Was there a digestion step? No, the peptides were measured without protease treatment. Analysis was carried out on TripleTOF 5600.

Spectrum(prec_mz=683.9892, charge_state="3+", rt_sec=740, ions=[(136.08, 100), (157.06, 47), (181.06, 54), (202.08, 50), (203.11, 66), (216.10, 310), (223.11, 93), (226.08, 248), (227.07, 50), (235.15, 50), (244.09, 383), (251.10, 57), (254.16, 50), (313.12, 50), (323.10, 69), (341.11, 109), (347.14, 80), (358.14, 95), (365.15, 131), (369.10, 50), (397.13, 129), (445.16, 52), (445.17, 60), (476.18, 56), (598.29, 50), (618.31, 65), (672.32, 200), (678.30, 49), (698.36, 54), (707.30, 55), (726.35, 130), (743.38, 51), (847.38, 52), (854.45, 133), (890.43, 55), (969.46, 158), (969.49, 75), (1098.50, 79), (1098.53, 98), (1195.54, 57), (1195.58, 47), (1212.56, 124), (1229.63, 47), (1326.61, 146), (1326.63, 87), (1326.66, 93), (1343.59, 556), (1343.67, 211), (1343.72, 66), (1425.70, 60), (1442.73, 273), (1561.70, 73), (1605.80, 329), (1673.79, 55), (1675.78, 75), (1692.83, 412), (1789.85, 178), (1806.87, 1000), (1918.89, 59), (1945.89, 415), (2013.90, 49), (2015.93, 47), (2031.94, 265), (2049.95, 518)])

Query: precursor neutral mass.
2048.946 Da, obtained as 3 × (m/z − 1.00728).

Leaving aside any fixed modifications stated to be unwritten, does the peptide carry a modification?
No reportable modification.

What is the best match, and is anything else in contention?
NENSYVPREAGSQKDENL
Chance of being right: 99%
Next best: none in contention

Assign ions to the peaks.
1806.87	y16
1692.83	y15
244.09	b2
1605.80	y14
216.10	a2
1442.73	y13
226.08	b2-H2O
1343.67	y12
672.32	y12 2+
1789.85	y16-NH3
365.15	NSY internal
341.11	b3-NH3
136.08	Imm-Y
358.14	b3
1326.63	y12-NH3
347.14	NSY-H2O internal
1675.78	b15
618.31	y5
445.17	b4
1425.70	y13-NH3
1918.89	b17
707.30	b6
890.43	y8
227.07	b2-NH3
254.16	PR internal
678.30	p-NH3 3+

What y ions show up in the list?
y5, y8, y12, y13, y14, y15 and y16.

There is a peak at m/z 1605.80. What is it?
m/z 1605.80 corresponds to y14, i.e. the last 14 residues (YVPREAGSQKDENL), charge 1+.